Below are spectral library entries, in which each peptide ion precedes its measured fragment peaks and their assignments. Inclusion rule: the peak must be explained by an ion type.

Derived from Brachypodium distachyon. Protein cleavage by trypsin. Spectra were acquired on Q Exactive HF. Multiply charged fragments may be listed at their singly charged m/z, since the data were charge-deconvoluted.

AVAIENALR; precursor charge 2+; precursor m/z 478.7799
112.087 ... 261 R-NH3 immonium;
143.118 ... 9038 a2;
157.109 ... 258 y1-H2O;
157.134 ... 2654 int. AI-CO;
158.093 ... 641 y1-NH3;
171.113 ... 5732 b2;
175.119 ... 2612 y1;
185.128 ... 1145 int. AI;
215.138 ... 677 int. IE-CO;
242.150 ... 2452 b3;
243.132 ... 269 int. IE;
271.175 ... 143 y2-NH3;
288.203 ... 340 y2;
315.129 ... 168 int. ENA;
359.242 ... 193 y3;
473.283 ... 1853 y4;
584.317 ... 157 y5-H2O;
585.304 ... 126 y5-NH3;
602.326 ... 5454 y5;
715.411 ... 3342 y6;
786.447 ... 10000 y7
ID confidence: very high

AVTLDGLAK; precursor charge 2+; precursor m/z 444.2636
129.102 ... 1100 y1-H2O;
130.087 ... 432 y1-NH3;
143.118 ... 10000 a2;
147.113 ... 827 y1;
157.133 ... 1147 int. LA-CO;
171.113 ... 2839 b2;
185.128 ... 1182 int. LA;
187.144 ... 1666 int. TL-CO;
197.129 ... 314 int. TL-H2O;
200.140 ... 191 y2-H2O;
201.124 ... 327 y2-NH3;
215.139 ... 515 int. TL;
218.150 ... 1212 y2;
242.152 ... 106 int. GLA;
254.150 ... 268 b3-H2O;
272.160 ... 356 b3;
286.141 ... 1032 int. LDG;
330.166 ... 205 int. TLD;
331.234 ... 179 y3;
357.177 ... 359 int. DGLA;
387.185 ... 491 int. TLDG;
388.255 ... 1635 y4;
435.259 ... 172 precursor-H2O^2;
472.276 ... 543 a5;
482.258 ... 406 b5-H2O;
500.272 ... 117 b5;
503.282 ... 2188 y5;
616.365 ... 1332 y6;
699.402 ... 156 y7-H2O;
717.415 ... 6113 y7;
816.485 ... 115 y8
ID confidence: very high

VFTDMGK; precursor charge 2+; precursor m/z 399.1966
120.081 ... 9683 F immonium;
129.102 ... 10000 y1-H2O;
130.086 ... 2061 y1-NH3;
147.113 ... 2729 y1;
186.124 ... 992 y2-H2O;
187.107 ... 755 y2-NH3;
204.134 ... 3171 y2;
219.150 ... 4358 a2;
247.144 ... 385 b2;
335.175 ... 3010 y3;
364.147 ... 540 int. FTD;
450.203 ... 388 y4;
551.249 ... 5269 y5;
680.304 ... 493 y6-H2O;
698.315 ... 3005 y6
ID confidence: very high